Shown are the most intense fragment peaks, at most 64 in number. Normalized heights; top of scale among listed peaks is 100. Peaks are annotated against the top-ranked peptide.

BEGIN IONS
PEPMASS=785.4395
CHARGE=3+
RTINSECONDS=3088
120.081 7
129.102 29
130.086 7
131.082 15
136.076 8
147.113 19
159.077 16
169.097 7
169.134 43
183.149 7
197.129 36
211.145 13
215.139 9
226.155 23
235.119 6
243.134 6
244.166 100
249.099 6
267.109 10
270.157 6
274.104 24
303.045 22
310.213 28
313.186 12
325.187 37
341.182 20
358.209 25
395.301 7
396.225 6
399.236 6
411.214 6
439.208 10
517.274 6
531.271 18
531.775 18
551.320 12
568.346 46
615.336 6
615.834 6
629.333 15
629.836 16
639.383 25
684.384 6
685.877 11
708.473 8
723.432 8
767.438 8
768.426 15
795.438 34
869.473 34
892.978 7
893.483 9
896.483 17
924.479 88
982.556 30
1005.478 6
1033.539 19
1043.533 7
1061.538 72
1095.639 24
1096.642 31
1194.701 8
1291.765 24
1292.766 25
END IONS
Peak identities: 147.113 (y1), 244.166 (y2), 358.209 (y3), 568.346 (y5), 639.383 (y6), 768.426 (y7), 869.473 (y8), 982.556 (y9), 1095.639 (y10), 243.134 (b2), 399.236 (b3), 795.438 (b7), 924.479 (b8), 1061.538 (b9), 531.271 (b9++), 129.102 (y1-H2O), 130.086 (y1-NH3), 226.155 (y2-H2O), 341.182 (y3-NH3), 325.187 (b6-NH3++), 1043.533 (b9-H2O), 215.139 (a2), 767.438 (a7), 896.483 (a8), 1033.539 (a9), 169.097 (AP internal), 183.149 (PL-CO internal), 211.145 (PL internal), 235.119 (HP internal), 249.099 (EH-H2O internal), 267.109 (EH internal), 396.225 (APLN internal), 531.775 (b9++ 13C), 1096.642 (y10 13C)
Peptide call: ELRVAPEEHPTLLTEAPLNPK
Chance of being right: 90%
Other candidates: none
Error: +13.8 ppm
Share of listed intensity explained: 67%
Backbone bonds with an ion: 14 of 20
Observed mass: 2353.297 Da
Specificity: one end was not made by the enzyme
Stretches of unproven order: E1-L2, V4-E7, P10-T11, P17-L18

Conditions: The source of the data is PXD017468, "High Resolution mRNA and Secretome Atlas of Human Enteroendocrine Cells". Material from Homo sapiens was analysed. The sample: material: organoid conditioned medium; treatment: forskolin; dose: 10 µM; time: 24 h secretion after 5 days differentiation; extract: 10 kDa filtrate, endogenous peptides. Digested with trypsin. Spectra were recorded on Q Exactive HF using HCD fragmentation.